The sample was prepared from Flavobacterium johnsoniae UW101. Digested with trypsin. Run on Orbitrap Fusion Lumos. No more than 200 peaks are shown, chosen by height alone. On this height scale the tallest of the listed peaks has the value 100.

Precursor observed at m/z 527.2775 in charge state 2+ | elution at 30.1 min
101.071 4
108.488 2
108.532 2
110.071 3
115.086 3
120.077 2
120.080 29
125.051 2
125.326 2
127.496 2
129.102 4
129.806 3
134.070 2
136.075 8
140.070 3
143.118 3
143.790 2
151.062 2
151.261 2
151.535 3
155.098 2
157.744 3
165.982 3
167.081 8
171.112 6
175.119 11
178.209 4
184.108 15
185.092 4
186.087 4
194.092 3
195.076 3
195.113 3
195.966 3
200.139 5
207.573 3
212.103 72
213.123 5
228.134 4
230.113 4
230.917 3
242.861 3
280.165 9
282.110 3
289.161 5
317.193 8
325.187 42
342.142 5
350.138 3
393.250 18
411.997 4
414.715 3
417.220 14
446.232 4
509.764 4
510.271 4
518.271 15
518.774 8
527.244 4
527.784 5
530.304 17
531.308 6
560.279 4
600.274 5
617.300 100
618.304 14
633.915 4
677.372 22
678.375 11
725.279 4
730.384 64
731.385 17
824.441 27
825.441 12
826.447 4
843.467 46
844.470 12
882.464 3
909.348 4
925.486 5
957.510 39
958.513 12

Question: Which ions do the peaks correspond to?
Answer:
mz,ion
175.119,y1
289.161,y2
417.220,y3
530.304,y4
677.372,y5
824.441,y6
925.486,y7
230.113,b2
212.103,b2-H2O
101.071,a1
518.271,precursor-H2O++
120.080,Imm-F
518.774,precursor-H2O++ isotope
531.308,y4 isotope
678.375,y5 isotope
825.441,y6 isotope
826.447,y6 2nd isotope

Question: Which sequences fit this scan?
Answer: QTFFLQNR, probability 0.99

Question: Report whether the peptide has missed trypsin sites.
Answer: There are none.

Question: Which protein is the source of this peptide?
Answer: Predicted carbohydrate binding protein (Fjoh_4174, A5FC88), residues 595 to 602; it is shared, with other genes numbering 1.

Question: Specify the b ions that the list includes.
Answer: b2.

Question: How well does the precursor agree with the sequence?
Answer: The m/z should be 527.2774 in theory, so the error is +0.1 ppm.